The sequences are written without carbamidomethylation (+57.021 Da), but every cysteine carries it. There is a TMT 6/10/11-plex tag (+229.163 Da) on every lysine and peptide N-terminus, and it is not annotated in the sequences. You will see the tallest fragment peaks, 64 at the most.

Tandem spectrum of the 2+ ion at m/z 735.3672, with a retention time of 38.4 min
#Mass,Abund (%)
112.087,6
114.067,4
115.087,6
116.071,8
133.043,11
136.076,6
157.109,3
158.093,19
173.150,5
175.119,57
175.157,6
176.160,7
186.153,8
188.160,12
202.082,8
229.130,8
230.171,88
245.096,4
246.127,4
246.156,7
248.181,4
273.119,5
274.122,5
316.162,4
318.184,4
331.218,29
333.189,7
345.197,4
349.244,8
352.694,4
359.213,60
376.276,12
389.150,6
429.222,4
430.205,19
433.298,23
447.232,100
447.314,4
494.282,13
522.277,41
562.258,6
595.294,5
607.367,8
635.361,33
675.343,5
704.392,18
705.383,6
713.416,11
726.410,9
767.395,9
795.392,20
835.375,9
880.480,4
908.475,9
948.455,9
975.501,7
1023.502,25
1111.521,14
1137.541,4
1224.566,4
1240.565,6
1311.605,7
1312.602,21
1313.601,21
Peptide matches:
1) EYLCLDNSAR: 99%
Modified residues: only the fixed ones
Chemical formula: C59[13C]4H101N16[15N]O21S
Error: +1.0 ppm
Matched intensity: 74%
Backbone bonds with an ion: 9 of 9
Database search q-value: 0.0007
Source protein: Cell surface hyaluronidase (Cemip2, Q5FWI3)
Protein's organism: Mus musculus
Observed mass: 1468.720 Da
Order not shown by the fragments: none
Matched peaks: 447.232: y4+, 230.171: whole tag, 359.213: b1+, 175.119: y1+, 522.277: b2+, 635.361: b3+, 331.218: a1+, 1023.502: b6+, 795.392: b4+, 158.093: y1-NH3+, 430.205: y4-NH3+, 1111.521: y9+, 494.282: a2+, 133.043: imm C(cam), 835.375: y7+, 908.475: b5+, 948.455: y8+, 767.395: a4+, 229.130: y2-NH3+, 607.367: a3+, 202.082: int NS, 246.156: y2+, 333.189: y3+, 136.076: imm Y, 562.258: y5+, 112.087: imm R-NH3, 389.150: int CLD, 675.343: y6+, 274.122: int LC, 273.119: y5-NH3++, 1137.541: b7+, 246.127: int LC-CO, 880.480: a5+, 429.222: y4-H2O+, 316.162: y3-NH3+, 157.109: y1-H2O+

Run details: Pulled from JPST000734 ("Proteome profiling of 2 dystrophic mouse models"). The sample was taken from Mus musculus. Experimental condition: strain: C57BL/6 background; material: tibialis anterior muscle; health: mixed: healthy and Duchenne muscular dystrophy models; multiplexed genotypes: wild type, mdx, mdx52 (3 mice each); fraction: IEF fraction 29. The protein sample was treated with trypsin for digestion. Instrument: Q Exactive (fragmentation by HCD).